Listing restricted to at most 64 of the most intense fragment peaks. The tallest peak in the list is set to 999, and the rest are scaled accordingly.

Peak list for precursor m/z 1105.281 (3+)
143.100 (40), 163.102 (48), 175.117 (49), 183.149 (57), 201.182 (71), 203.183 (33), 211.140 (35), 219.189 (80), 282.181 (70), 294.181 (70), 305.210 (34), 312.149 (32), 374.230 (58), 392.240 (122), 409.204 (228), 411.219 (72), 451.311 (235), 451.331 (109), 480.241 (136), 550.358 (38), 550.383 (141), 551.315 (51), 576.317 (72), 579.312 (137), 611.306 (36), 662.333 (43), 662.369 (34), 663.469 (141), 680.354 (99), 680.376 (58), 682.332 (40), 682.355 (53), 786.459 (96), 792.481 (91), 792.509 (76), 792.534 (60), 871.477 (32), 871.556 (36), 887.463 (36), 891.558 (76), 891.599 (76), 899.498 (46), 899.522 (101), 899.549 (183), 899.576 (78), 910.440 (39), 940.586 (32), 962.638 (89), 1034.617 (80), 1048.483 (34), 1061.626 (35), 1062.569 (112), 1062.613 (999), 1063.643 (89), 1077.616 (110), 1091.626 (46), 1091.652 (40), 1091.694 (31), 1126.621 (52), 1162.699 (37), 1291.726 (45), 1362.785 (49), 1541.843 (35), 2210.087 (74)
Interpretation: [iTRAQ8plex]-SPSPLLYPPVDAVTPLAEAEAVELVK[iTRAQ8plex]
ID confidence: firm
PTMs: an iTRAQ 8-plex tag on the N-terminus and an iTRAQ 8-plex tag on K26 | Monoisotopic mass: 3312.8682 Da | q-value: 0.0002
Fragment annotation:
143.100 40 none
163.102 48 none
175.117 49 none
183.149 57 none
201.182 71 none
203.183 33 none
211.140 35 none
219.189 80 none
282.181 70 internal PLA
294.181 70 internal PPV
305.210 34 tag ion
312.149 32 none
374.230 58 none
392.240 122 b1
409.204 228 internal PPVD
411.219 72 internal PLAE
451.311 235 y1
451.331 109 none
480.241 136 internal PPVDA
550.358 38 none
550.383 141 y2
551.315 51 none
576.317 72 b3
579.312 137 internal PPVDAV
611.306 36 none
662.333 43 none
662.369 34 none
663.469 141 y3
680.354 99 none
680.376 58 none
682.332 40 none
682.355 53 none
786.459 96 b5
792.481 91 none
792.509 76 y4
792.534 60 none
871.477 32 none
871.556 36 a6
887.463 36 none
891.558 76 none
891.599 76 y5
899.498 46 none
899.522 101 none
899.549 183 b6
899.576 78 none
910.440 39 none
940.586 32 none
962.638 89 y6
1034.617 80 a7
1048.483 34 none
1061.626 35 none
1062.569 112 none
1062.613 999 b7
1063.643 89 none
1077.616 110 none
1091.626 46 none
1091.652 40 y7
1091.694 31 none
1126.621 52 y19 2+
1162.699 37 y8
1291.726 45 y9
1362.785 49 y10
1541.843 35 b12
2210.087 74 none

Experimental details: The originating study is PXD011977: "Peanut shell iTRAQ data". The sample originates from Arachis hypogaea. Proteolysis was carried out with trypsin. Analysis was carried out on TripleTOF 5600.